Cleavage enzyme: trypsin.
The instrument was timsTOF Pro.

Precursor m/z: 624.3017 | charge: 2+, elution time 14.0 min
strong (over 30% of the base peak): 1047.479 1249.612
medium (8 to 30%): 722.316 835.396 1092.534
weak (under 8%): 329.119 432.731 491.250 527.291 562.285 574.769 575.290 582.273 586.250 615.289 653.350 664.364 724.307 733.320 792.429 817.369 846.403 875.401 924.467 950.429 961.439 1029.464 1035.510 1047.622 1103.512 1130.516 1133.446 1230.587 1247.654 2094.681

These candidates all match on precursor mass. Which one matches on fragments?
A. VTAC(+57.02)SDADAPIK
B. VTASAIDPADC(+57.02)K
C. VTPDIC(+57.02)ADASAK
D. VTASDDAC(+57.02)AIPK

The answer is C. Looking at matched b and y ions, we get 2 for A, 2 for B, 7 for C and 2 for D.

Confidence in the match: secure
Annotation:
- y5, 491.250
- y6, 562.285
- y11(2+), 574.769
- y7, 722.316
- y8, 835.396
- y9, 950.429
- y10-18, 1029.464
- y10, 1047.479
- y11-18, 1130.516